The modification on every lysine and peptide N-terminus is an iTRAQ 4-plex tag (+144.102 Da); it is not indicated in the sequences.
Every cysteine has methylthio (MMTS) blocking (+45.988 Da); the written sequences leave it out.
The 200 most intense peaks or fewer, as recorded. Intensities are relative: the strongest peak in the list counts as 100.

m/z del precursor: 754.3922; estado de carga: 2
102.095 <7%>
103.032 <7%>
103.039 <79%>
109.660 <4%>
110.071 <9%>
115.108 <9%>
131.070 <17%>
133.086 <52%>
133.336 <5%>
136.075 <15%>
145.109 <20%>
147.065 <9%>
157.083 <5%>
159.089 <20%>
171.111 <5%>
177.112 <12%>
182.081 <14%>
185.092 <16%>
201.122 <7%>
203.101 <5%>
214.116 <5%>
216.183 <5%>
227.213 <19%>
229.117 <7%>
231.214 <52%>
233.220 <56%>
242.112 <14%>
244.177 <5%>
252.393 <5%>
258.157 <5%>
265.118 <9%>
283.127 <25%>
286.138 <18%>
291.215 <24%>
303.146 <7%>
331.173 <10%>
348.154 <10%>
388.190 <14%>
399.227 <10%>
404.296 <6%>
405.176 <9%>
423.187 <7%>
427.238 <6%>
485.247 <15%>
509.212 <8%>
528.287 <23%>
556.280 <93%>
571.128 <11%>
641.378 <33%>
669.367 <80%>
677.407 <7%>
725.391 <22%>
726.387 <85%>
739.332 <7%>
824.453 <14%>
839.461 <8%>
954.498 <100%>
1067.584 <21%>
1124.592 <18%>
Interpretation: GEGPAIGIDLGTTY
How sure: 99%
Alternative assignments: nothing close
Modified residues: only the fixed ones | Formula: C64[13C]3H106N15[15N]O23 | Calculated monoisotopic mass: 1506.7688 Da | Matched intensity: 53% | Neutral mass: 1506.770 Da | Cleavage: one end was not made by the enzyme | Residues whose order the peaks leave open: G1-E2
What each peak is: 115.108: reporter ion | 136.075: imm Y | 145.109: tag ion | 171.111: internal IG | 182.081: y1 | 185.092: internal TT-H2O | 201.122: internal ID-CO | 203.101: internal TT | 229.117: internal ID | 265.118: y2-H2O | 283.127: y2 | 286.138: internal GID | 331.173: b2 | 388.190: b3 | 423.187: y4-H2O | 485.247: b4 | 528.287: a5 | 556.280: b5 | 669.367: b6 | 726.387: b7 | 839.461: b8 | 954.498: b9 | 1067.584: b10 | 1124.592: b11

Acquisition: Organisms in this study: Triticum aestivum and Triticum turgidum subsp. durum. Amylase/trypsin inhibitors (ATIs) were silenced in common wheat (Bobwhite, by RNAi) and durum wheat (Svevo, by CRISPR-Cas9 editing), and controls and silenced lines were compared by several LC-MS/MS quantitation approaches. In this iTRAQ dataset each durum or common wheat repetition combined the control cultivar (two channels) and one silenced line (two channels) in a 4-plex, fractionated into 12 high-pH fractions. Recorded for this sample: material: wholemeal flour (grain); extract: total extractable protein (50% 1-propanol, Tris-HCl, DTT), tryptic peptides; itraq mix: control cultivar (114, 116) and ATI-silenced line (115, 117). Digestion protease: trypsin. Measured on Q Exactive HF.